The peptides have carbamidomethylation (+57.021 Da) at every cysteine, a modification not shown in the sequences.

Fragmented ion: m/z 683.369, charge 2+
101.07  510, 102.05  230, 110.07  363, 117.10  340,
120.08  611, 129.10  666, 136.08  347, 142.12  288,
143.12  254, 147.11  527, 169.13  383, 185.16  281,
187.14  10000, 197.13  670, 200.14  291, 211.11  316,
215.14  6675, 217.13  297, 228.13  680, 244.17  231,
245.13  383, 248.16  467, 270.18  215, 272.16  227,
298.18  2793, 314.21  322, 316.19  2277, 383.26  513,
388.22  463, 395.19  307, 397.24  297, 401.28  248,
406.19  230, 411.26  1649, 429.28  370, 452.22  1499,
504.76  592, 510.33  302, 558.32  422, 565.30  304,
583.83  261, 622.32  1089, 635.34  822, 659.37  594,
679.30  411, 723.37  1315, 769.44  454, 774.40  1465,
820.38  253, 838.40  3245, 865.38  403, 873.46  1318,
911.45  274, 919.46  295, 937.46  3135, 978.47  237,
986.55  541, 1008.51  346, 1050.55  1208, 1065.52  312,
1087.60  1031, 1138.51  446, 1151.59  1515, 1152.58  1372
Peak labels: 147.11 -> y1; 248.16 -> y2; 395.19 -> y3; 452.22 -> y4; 565.30 -> y5; 622.32 -> y6; 723.37 -> y7; 838.40 -> y8; 937.46 -> y9; 1050.55 -> y10; 1151.59 -> y11; 215.14 -> b2; 316.19 -> b3; 129.10 -> y1-H2O; 388.22 -> y4-CH4SO; 558.32 -> y6-CH4SO; 659.37 -> y7-CH4SO; 774.40 -> y8-CH4SO; 820.38 -> y8-H2O; 873.46 -> y9-CH4SO; 919.46 -> y9-H2O; 986.55 -> y10-CH4SO; 1087.60 -> y11-CH4SO; 197.13 -> b2-H2O; 298.18 -> b3-H2O; 411.26 -> b4-H2O; 510.33 -> b5-H2O; 187.14 -> a2; 228.13 -> int(GIG); 272.16 -> int(TGI); 314.21 -> int(TLV); 1152.58 -> y11 isotope
Likeliest peptide: TLTLVDTGIGM[Oxidation]TK
Confidence: 0.50
Competing matches: TLTIVDTGIGM[Oxidation]TK (0.50)
Mass alone cannot separate the I and L versions.
Observed mass: 1364.723 Da

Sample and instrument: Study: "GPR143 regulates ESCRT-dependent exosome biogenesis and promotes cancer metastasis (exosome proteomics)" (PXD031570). Taxonomy: Homo sapiens. Conditions of this sample: strain: MCF7; material: exosomes. Instrument of acquisition: Q Exactive.